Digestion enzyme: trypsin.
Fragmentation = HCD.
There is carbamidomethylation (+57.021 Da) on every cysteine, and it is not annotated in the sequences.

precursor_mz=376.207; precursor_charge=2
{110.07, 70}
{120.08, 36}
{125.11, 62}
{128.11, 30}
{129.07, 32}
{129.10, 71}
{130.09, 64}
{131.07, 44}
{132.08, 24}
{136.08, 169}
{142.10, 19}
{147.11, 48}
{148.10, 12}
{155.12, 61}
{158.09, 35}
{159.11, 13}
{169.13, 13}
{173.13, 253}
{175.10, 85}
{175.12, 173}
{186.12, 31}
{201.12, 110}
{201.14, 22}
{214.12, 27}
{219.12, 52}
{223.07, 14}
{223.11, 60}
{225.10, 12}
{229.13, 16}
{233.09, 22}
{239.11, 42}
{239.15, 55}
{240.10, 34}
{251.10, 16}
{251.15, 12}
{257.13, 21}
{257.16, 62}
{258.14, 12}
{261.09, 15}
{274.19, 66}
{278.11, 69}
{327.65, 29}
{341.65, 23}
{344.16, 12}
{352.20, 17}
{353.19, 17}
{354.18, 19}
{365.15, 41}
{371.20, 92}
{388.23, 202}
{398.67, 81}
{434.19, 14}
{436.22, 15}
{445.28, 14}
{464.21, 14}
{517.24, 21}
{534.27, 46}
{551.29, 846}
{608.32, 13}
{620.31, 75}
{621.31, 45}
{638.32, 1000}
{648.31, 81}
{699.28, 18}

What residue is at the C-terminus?
R = arginine.

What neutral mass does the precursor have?
The neutral mass is 750.399 Da, from (m/z − 1.00728) × 2.

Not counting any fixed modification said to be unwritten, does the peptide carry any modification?
Modifications to report: none.

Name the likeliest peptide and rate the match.
LSYNVR
How sure: 99%

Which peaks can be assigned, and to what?
y5 638.32, y4 551.29, a2 173.13, y3 388.23, y1 175.12, immonium Y 136.08, b2 201.12, y3-NH3 371.20, y5-H2O 620.31, int(YN) 278.11, y2 274.19, y2-NH3 257.16, int(SY-CO) 223.11, y4-NH3 534.27, int(SYN) 365.15, y1-NH3 158.09, int(NV-CO) 186.12, int(NV) 214.12, int(SY-H2O) 233.09, int(SY) 251.10, int(SYNV) 464.21

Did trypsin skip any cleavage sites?
No missed cleavages.